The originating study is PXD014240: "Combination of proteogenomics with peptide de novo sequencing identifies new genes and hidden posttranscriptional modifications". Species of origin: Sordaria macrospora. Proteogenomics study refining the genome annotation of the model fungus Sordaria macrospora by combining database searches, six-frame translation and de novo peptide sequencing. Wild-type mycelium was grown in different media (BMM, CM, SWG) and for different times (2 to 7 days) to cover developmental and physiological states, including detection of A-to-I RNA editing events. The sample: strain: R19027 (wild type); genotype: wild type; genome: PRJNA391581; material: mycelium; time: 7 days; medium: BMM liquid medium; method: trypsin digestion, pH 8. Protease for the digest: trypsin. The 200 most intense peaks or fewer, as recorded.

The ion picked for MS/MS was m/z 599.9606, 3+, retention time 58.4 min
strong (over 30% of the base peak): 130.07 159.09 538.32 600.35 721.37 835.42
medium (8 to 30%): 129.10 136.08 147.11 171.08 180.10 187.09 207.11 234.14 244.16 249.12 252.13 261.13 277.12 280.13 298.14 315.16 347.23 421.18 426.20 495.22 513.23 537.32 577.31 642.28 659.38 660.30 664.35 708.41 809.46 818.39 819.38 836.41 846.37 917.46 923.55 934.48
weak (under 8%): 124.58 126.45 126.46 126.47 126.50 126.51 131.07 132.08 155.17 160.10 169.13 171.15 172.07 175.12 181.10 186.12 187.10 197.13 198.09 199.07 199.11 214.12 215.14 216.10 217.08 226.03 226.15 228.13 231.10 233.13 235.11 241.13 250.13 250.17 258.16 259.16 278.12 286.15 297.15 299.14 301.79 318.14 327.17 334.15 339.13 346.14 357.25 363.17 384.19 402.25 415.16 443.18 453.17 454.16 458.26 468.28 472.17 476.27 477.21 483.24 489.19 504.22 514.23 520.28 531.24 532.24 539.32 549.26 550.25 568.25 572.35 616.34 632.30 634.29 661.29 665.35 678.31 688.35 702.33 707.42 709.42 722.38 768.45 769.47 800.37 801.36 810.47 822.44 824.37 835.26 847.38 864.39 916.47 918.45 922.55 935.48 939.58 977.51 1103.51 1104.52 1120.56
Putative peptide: ESVQSFWVNGSTEISK (0.99)
Modified residues: none
Chemical formula: C79H120N20O28
Calculated monoisotopic mass: 1796.8581 Da
Backbone bonds with an ion: 12 of 15
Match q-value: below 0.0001
Source protein: Uncharacterized protein (SMACR_05066, A0A8S8ZZA4)
Species: Sordaria macrospora
Stretches of unproven order: E1-S2, V3-S5
Annotation:
y1 +K	147.11
y2 +S	234.14
y3 +I	347.23
y4 +E	476.27
y5 +T	577.31
y6 +S	664.35
y7 +G	721.37
y8 +N	835.42
y9 +V	934.48
y10 +W	1120.56
b2 +ES	217.08
b5 +VQS	531.24
b6 +F	678.31
b7 +W	864.39
y1-H2O	129.10
y4-H2O	458.26
y8-NH3	818.39
y9-H2O	916.47
y9-NH3	917.46
y10-NH3	1103.51
b2-H2O	199.07
b3-H2O	298.14
b4-H2O	426.20
b5-H2O	513.23
b6-H2O	660.30
b6-NH3	661.29
b7-H2O	846.37
int NG	172.07
int VN-CO	186.12
int QS-H2O	198.09
int SF-CO	207.11
int VN	214.12
int QS	216.10
int VQ	228.13
int TE	231.10
int SF	235.11
int WV-CO	258.16
int WV	286.15
int SVQ-H2O	297.15
int SVQ	315.16
int FW	334.15
int QSF	363.17
int SFW	421.18
imm W	159.09
imm W iso1	160.10
int WV-CO iso1	259.16
b3-H2O iso1	299.14
b5-H2O iso1	514.23
y6 iso1	665.35
y7 iso1	722.38
y8 iso1	836.41
b7-H2O iso1	847.38
y9-NH3 iso1	918.45
y9 iso1	935.48
y10-NH3 iso1	1104.52